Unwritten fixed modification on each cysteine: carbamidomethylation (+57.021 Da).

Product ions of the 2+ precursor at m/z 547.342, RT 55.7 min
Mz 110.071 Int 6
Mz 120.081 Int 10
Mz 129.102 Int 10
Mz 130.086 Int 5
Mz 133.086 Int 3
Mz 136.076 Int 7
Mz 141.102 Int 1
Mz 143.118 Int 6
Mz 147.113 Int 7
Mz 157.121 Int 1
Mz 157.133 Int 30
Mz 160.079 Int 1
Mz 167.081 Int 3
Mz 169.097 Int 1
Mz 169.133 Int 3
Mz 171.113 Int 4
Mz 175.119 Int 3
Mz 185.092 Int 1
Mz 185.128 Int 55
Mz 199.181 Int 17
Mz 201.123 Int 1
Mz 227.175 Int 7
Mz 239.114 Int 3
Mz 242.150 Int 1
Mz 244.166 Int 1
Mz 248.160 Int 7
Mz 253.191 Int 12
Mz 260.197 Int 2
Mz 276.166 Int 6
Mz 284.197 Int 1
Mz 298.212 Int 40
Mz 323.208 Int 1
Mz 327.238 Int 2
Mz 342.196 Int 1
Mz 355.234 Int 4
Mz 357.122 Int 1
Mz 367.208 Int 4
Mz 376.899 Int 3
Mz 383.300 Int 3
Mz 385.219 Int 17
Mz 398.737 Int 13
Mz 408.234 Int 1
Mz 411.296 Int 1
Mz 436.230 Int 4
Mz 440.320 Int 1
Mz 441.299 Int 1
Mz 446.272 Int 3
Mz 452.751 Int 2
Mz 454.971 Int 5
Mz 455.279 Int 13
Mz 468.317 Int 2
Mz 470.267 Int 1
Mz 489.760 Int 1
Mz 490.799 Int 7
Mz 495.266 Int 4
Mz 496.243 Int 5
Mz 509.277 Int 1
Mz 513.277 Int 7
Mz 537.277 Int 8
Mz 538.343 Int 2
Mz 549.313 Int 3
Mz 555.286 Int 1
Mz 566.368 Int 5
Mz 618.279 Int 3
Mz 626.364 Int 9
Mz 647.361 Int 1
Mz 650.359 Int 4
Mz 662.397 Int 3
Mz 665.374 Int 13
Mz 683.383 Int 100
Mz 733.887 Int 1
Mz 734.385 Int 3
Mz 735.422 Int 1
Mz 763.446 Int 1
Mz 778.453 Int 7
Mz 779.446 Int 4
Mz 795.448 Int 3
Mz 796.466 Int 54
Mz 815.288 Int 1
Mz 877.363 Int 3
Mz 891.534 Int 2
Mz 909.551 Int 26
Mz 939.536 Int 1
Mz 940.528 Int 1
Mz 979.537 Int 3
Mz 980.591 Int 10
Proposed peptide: LALLGLQHTK, 99%
PTMs: none; Calculated monoisotopic mass: 1092.6655 Da; Matched intensity: 79%; Taxon: Homo sapiens; Observed mass: 1092.669 Da
Fragment ions: 147.113 is y1 +K | 248.160 is y2 +T | 385.219 is y3 +H | 513.277 is y4 +Q | 626.364 is y5 +L | 683.383 is y6 +G | 342.196 is y6 2+ | 796.466 is y7 +L | 398.737 is y7 2+ | 909.551 is y8 +L | 455.279 is y8 2+ | 980.591 is y9 +A | 490.799 is y9 2+ | 185.128 is b2 +LA | 298.212 is b3 +L | 411.296 is b4 +L | 468.317 is b5 +G | 129.102 is y1-H2O | 130.086 is y1-NH3 | 367.208 is y3-H2O | 495.266 is y4-H2O | 665.374 is y6-H2O | 778.453 is y7-H2O | 779.446 is y7-NH3 | 891.534 is y8-H2O | 446.272 is y8-H2O 2+ | 157.133 is a2 | 383.300 is a4 | 440.320 is a5 | 143.118 is LG-CO internal | 171.113 is LG internal | 199.181 is LL-CO internal | 227.175 is LL internal | 239.114 is HT internal | 242.150 is LQ internal | 284.197 is LLG internal | 355.234 is ALLG internal | 436.230 is GLQH internal | 110.071 is immonium H

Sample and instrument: Source organism: Homo sapiens. MS2 fragmentation method: HCD.